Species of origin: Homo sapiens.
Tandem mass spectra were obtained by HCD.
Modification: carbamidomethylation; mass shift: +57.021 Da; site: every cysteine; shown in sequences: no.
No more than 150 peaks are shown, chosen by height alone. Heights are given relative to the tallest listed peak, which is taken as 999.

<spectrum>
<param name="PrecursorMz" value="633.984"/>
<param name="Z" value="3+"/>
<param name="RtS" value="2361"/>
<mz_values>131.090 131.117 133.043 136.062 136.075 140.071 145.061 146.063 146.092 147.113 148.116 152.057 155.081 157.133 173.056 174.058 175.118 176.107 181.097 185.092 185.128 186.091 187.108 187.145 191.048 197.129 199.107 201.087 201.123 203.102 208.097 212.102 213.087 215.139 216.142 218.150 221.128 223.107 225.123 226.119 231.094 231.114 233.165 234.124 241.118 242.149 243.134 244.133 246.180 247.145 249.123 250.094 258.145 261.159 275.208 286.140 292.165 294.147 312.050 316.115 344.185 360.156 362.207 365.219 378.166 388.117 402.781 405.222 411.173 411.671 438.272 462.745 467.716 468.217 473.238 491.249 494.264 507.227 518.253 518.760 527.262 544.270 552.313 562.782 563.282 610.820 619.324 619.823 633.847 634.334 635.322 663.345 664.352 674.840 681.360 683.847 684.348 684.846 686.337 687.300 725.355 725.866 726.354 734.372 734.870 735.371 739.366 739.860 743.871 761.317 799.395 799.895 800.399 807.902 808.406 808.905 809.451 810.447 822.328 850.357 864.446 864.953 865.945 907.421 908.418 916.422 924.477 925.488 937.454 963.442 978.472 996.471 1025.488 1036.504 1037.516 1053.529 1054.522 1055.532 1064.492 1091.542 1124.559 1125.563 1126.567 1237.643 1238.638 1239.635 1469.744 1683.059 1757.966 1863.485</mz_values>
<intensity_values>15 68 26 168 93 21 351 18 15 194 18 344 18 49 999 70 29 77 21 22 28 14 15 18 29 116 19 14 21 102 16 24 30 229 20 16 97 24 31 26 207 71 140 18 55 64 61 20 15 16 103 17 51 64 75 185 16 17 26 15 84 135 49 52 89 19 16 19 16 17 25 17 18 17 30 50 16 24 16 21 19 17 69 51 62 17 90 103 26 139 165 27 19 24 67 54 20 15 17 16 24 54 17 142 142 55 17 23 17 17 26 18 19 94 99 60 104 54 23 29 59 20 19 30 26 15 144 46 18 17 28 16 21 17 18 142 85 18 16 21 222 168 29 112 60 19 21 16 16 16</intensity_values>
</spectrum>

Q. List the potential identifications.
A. (carb)-ELFTELAEDKENYKK
Estimated probability: 99%
Other possibilities: nothing close

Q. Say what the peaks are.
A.
imm. Y 136.075
a1 145.061
a1 M+1 146.063
y1 147.113
y1 M+1 148.116
LA-CO internal 157.133
b1 173.056
b1 M+1 174.058
LA internal 185.128
AE internal 201.087
EL-CO internal 215.139
EL-CO internal M+1 216.142
FT-CO internal 221.128
EL-H2O internal 225.123
FT-H2O internal 231.114
LF-CO internal 233.165
EL internal 243.134
FT internal 249.123
a2 258.145
LF internal 261.159
y2 275.208
b2 286.140
YK internal 292.165
AED internal 316.115
TEL internal 344.185
FTE-H2O internal 360.156
LFT internal 362.207
FTE internal 378.166
y3 438.272
y7++ 462.745
LFTE internal 491.249
y8++ 527.262
y4 552.313
y9++ 562.782
y9++ M+1 563.282
y10++ 619.324
y10++ M+1 619.823
y5-H2O 663.345
y5-H2O M+1 664.352
y11-H2O++ 674.840
y5 681.360
y11++ 683.847
y11++ M+1 684.348
y11++ M+2 684.846
y12++ 734.372
y12++ M+1 734.870
y12++ M+2 735.371
y13-NH3++ 799.395
y13-NH3++ M+1 799.895
y13-NH3++ M+2 800.399
y13++ 807.902
y13++ M+1 808.406
y13++ M+2 808.905
y6 809.451
y6 M+1 810.447
y14++ 864.446
y14++ M+1 864.953
y7 924.477
y7 M+1 925.488
y8-NH3 1036.504
y8 1053.529
y9 1124.559
y9 M+1 1125.563
y9 M+2 1126.567
y10 1237.643
y10 M+1 1238.638
y10 M+2 1239.635

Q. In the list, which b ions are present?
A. b1 and b2.

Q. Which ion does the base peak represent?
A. The peak at m/z 173.056 is the ion b1, which here means the first residue (E), charge 1+.

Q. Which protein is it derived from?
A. Heat shock protein HSP 90-alpha (HSP90AA1, P07900), residues 422 to 436.